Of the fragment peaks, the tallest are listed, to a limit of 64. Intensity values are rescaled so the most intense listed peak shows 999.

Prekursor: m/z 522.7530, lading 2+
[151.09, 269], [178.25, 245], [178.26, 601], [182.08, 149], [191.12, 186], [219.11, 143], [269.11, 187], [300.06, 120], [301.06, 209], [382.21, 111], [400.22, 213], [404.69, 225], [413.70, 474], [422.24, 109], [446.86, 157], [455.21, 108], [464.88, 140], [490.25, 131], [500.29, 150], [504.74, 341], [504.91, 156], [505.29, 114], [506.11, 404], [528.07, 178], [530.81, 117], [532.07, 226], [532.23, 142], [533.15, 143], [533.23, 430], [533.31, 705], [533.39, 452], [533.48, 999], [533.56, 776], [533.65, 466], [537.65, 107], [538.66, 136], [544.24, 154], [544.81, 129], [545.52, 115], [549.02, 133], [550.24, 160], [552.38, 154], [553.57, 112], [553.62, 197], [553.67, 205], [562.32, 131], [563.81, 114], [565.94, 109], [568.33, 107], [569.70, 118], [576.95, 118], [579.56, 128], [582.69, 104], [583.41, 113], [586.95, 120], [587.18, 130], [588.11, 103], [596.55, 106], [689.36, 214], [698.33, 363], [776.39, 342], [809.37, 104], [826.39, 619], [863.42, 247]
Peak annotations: 826.39 y7, 413.70 y7++, 698.33 y6, 776.39 b7, 863.42 b8, 404.69 y7-H2O++, 689.36 b6, 269.11 y2, 191.12 a2, 182.08 y1, 219.11 b2, 455.21 y4, 809.37 y7-NH3
Top hit: AFQDKVSSY (99%)
Modified residues: none | Molecular formula: C47H69N11O16 | Calculated monoisotopic mass: 1043.4924 Da | Bonds covered: 6 of 8 | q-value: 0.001 | From protein: Matrilin-3 (MATN3, O15232) | Protein's organism: Homo sapiens | Neutral mass: 1043.491 Da | Order taken from the database: A1-F2, D4-K5

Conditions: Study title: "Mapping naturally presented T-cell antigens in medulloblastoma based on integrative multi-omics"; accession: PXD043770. The biological material was derived from Homo sapiens. Tissue lysed in CHAPS buffer; HLA-I (W6/32) and HLA-II (Tü39/L243) immunoaffinity purification, TFA elution, ultrafiltration; some ZipTip C18 desalted, others direct injection; label-free DDA on Orbitrap Fusion Lumos. Recorded for this sample: material: brain tumor tissue; clinical group: medulloblastoma; extract: HLA class I immunoprecipitation (W6/32). The peptides went into the measurement without being digested by a protease. Instrument used: Orbitrap Fusion Lumos. Fragmentation used: CID.